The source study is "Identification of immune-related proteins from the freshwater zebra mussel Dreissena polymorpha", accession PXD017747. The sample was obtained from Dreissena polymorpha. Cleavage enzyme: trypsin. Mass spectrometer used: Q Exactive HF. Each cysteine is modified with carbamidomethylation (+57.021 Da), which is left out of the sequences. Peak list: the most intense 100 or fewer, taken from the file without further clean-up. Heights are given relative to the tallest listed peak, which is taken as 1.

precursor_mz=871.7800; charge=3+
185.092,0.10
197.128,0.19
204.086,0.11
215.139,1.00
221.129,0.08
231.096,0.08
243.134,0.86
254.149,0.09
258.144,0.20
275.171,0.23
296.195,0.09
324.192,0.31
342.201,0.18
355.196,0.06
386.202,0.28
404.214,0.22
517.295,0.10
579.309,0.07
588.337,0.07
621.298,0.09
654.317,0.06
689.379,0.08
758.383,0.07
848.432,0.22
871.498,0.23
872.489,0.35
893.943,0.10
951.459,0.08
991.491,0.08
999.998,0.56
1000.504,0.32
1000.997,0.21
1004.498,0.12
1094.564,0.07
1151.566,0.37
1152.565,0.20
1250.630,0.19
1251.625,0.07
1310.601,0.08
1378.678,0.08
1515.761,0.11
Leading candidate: EIVATTPDTVAHQVFSNNTAIEQK
Match confidence: 0.99
Other contenders: none
Formula: C113H181N31O40
Monoisotopic mass: 2612.3082 Da
Cleavages seen: 15 of 23
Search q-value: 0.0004
Neutral mass: 2612.318 Da
Assignments: 275.171 y2 +QK, 404.214 y3 +E, 517.295 y4 +I, 588.337 y5 +A, 689.379 y6 +T, 1004.498 y9 +SNN, 1151.566 y10 +F, 1250.630 y11 +V, 1378.678 y12 +Q, 1515.761 y13 +H, 758.383 y13²⁺, 893.943 y16²⁺ +TVA, 951.459 y17²⁺ +D, 999.998 y18²⁺ +P, 243.134 b2 +EI, 342.201 b3 +V, 258.144 y2-NH3, 386.202 y3-H2O, 991.491 y18-NH3²⁺, 324.192 b3-H2O, 215.139 a2, 621.298 internal PDTVAH, 1000.504 y18²⁺ M+1, 1000.997 y18²⁺ M+2, 1152.565 y10 M+1, 1251.625 y11 M+1